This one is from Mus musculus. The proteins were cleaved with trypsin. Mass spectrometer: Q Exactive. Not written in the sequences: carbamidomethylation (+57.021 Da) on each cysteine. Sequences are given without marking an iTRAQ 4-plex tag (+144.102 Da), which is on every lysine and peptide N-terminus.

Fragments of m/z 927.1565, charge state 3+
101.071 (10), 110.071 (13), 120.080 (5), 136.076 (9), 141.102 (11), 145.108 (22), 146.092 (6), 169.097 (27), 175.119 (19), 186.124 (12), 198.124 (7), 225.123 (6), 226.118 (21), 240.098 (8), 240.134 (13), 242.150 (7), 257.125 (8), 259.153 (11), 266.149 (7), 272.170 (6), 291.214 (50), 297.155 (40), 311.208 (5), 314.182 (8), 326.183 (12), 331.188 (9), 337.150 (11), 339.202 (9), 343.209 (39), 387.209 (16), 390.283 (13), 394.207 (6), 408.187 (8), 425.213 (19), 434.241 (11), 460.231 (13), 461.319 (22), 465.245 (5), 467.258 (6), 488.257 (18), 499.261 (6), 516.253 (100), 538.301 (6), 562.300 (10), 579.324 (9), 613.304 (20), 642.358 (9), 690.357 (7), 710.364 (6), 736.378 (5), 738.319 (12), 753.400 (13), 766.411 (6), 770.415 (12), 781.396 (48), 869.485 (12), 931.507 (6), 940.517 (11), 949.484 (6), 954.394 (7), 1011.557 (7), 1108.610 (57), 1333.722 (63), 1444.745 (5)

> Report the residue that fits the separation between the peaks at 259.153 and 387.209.
The gap amounts to 128.056; the matching residue is glutamine (Q) at residue mass 128.059.

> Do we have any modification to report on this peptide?
None.

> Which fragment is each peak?
175.119 [y1] | 343.209 [y3] | 642.358 [y6] | 770.415 [y7] | 869.485 [y8] | 940.517 [y9] | 1011.557 [y10] | 1108.610 [y11] | 1333.722 [y13] | 259.153 [b1] | 387.209 [b2] | 516.253 [b3] | 613.304 [b4] | 710.364 [b5] | 781.396 [b6] | 949.484 [b8] | 326.183 [y3-NH3] | 1444.745 [y14-NH3] | 488.257 [a3] | 753.400 [a6] | 141.102 [int(PA-CO)] | 169.097 [int(PA)] | 198.124 [int(QP-CO)] | 226.118 [int(QP)] | 240.134 [int(APA)] | 242.150 [int(QL)] | 257.125 [int(QQ)] | 266.149 [int(PPA)] | 297.155 [int(PAQ)] | 339.202 [int(LQP)] | 394.207 [int(PQPA)] | 425.213 [int(PAQQ)] | 434.241 [int(PPAPA)] | 465.245 [int(PAPAQ)] | 467.258 [int(QLQP)] | 538.301 [int(PAQQL)] | 562.300 [int(PPAPAQ)] | 101.071 [immonium Q] | 145.108 [whole tag]

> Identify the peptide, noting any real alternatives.
NQEPPAPAQQLQPQPAAVQGLEPAR, confident, 99%